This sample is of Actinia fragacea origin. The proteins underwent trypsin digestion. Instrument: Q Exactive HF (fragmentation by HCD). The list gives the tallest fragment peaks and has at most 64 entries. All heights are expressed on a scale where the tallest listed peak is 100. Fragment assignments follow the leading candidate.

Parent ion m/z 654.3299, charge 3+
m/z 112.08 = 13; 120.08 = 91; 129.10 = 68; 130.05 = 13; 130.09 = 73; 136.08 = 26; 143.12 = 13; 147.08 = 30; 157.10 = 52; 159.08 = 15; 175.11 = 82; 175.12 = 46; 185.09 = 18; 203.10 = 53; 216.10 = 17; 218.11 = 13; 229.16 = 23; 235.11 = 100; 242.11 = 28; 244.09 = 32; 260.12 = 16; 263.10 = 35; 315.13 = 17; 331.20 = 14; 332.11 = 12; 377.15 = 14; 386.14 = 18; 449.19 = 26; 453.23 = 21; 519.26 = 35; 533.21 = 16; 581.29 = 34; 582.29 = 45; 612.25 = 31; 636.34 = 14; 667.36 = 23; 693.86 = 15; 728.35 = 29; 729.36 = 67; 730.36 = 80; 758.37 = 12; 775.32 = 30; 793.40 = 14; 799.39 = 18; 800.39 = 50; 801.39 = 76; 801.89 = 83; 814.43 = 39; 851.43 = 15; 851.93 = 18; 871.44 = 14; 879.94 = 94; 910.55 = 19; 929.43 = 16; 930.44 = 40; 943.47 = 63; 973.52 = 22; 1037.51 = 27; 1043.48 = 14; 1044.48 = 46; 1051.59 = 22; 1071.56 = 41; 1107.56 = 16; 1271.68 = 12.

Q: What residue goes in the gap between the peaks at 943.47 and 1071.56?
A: The interval measures 128.09 and matches lysine (K), residue mass 128.09.

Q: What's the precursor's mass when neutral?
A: Mass (neutral) 1959.968 Da, computed as (m/z − 1.00728) × 3.

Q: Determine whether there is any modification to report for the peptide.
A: No reportable modification.

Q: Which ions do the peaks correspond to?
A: y1 at 175.12, y3 at 453.23, y5 at 667.36, y6 at 814.43, y7 at 943.47, y8 at 1071.56, y10 at 1271.68, y10++ at 636.34, y11++ at 693.86, y12++ at 758.37, y13++ at 801.89, y14++ at 851.43, y15++ at 879.94, b2 at 203.10, b3 at 260.12, b2-H2O at 185.09, b3-H2O at 242.11, a2 at 175.11, int. SED at 332.11, imm. F at 120.08, y14++ M+1 at 851.93

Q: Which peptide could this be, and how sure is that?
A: TTGVSEDSLKEFTIMFR
Assignment confidence: confident, 99%
Probably mixed in: DFNEAFGFMAR (2+, m/z 652.79): b2 at 263.10, b3 at 377.15, y5 at 581.29, y6 at 728.35, y7 at 799.39